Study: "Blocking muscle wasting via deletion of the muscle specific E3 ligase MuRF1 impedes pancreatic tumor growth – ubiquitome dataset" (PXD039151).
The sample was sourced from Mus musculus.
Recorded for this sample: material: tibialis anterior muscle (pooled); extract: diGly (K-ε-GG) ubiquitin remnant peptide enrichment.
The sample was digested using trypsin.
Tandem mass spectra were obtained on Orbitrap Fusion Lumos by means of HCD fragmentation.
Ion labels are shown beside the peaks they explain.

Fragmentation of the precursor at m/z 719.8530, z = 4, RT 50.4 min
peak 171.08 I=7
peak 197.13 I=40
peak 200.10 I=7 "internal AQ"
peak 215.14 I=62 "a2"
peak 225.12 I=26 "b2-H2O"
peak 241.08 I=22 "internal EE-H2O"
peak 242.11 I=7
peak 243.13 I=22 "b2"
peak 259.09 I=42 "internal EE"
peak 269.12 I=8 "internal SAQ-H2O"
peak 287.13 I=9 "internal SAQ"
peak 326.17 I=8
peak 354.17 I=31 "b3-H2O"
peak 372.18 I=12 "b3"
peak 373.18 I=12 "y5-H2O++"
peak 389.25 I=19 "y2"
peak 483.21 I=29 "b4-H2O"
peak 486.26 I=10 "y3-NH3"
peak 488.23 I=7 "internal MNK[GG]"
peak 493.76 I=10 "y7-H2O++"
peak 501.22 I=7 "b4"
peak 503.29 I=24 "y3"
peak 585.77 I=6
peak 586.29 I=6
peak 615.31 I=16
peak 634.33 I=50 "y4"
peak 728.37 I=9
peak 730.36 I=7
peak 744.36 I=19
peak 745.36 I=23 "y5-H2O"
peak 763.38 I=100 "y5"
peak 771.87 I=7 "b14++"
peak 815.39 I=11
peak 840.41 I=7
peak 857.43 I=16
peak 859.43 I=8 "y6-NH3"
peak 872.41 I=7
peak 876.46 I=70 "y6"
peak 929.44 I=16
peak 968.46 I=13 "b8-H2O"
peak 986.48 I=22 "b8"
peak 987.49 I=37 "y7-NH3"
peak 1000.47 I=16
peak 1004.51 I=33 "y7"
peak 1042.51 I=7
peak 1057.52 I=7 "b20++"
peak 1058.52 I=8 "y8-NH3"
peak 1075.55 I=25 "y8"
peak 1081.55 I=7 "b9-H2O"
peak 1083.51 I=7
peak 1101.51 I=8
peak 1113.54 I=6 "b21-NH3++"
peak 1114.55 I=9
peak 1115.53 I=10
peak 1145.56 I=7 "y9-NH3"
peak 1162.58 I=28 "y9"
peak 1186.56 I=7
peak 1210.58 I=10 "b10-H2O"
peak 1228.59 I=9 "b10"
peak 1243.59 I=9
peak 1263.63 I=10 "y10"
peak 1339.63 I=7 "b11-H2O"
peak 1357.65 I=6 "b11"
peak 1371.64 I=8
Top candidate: ELEEISERLEEAGGATSAQIEMNK[GG]K, probability 99%
Bonds covered: 16 of 24; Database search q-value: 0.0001; Precursor neutral mass: 2875.383 Da; Order not shown by the fragments: E1-L2, I5-R8, L9-E10, A12-G14, K24-K25